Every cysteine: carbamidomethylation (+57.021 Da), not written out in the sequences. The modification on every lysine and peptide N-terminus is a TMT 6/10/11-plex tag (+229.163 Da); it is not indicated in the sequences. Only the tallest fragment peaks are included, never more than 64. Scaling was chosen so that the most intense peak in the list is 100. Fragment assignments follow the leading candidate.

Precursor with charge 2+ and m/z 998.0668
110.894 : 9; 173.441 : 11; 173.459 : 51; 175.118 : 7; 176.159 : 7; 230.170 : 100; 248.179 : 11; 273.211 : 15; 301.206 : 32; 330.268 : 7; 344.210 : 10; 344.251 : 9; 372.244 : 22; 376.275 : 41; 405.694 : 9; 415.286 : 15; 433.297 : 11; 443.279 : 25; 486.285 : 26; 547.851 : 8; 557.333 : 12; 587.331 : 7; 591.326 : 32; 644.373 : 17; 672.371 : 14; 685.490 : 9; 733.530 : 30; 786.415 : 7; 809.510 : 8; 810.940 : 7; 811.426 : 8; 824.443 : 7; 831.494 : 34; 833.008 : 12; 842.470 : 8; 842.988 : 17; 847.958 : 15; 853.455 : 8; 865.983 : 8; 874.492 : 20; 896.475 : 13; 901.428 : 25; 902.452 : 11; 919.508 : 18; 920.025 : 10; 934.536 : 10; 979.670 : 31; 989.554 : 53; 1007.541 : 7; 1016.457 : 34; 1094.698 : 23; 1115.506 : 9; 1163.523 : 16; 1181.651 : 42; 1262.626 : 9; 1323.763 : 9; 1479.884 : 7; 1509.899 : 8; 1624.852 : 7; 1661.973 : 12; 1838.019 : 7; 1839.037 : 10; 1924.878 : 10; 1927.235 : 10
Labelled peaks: {"y1 +K": 376.275, "y2 +K": 733.530, "y4 +FV": 979.670, "y5 +D": 1094.698, "y5^2+": 547.851, "y7 +ND": 1323.763, "y10^2+ +ANW": 847.958, "b1 +A": 301.206, "b2 +A": 372.244, "b3 +N": 486.285, "b4 +W": 672.371, "b5 +N": 786.415, "b6 +D": 901.428, "b7 +D": 1016.457, "b8 +F": 1163.523, "a1": 273.211, "a2": 344.251, "a4": 644.373, "p-17^2+": 989.554, "intact tag": 230.170}
Match: AANWNDDFVKK
Chance of being right: 99%
Other possibilities: -
Modifications: only the fixed ones
Molecular formula: C83[13C]12H146N19[15N]3O24
Bond coverage: 10 of 10
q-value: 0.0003
Order not fixed by the main ion series: none

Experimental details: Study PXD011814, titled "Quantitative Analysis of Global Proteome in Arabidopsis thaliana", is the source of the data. Organism(s): Arabidopsis thaliana. Recorded for this sample: material: seedling. Cleavage enzyme: trypsin. Fragmentation by HCD; spectra measured on Q Exactive.